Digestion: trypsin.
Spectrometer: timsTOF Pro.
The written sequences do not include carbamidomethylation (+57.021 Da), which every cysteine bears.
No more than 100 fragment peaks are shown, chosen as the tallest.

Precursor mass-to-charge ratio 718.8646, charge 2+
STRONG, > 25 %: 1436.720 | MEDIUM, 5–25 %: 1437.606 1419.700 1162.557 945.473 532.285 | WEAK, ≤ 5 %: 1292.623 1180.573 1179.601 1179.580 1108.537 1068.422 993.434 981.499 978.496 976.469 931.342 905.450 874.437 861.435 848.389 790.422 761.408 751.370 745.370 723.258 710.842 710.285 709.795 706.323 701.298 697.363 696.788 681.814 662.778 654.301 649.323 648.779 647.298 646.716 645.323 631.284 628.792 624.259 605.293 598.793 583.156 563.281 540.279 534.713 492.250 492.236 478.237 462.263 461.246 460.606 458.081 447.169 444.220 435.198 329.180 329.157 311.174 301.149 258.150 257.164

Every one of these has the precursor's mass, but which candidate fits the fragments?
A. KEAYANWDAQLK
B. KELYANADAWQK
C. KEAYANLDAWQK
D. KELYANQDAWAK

Candidate C: KEAYANLDAWQK. Matched b and y ions by option: 8 for A, 8 for B, 14 for C and 2 for D.

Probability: 99%
Identified fragments: 1436.720 is precursor, 532.285 is y4, 945.473 is y8, 1162.557 is b10, 1180.573 is y10 isotope, 1108.537 is y9, 1179.580 is y10, 905.450 is b8, 329.180 is b3, 461.246 is y3, 874.437 is y7, 790.422 is b7, 492.250 is b4, 258.150 is b2, 311.174 is b3-H2O, 976.469 is b9, 563.281 is b5, 444.220 is y3-NH3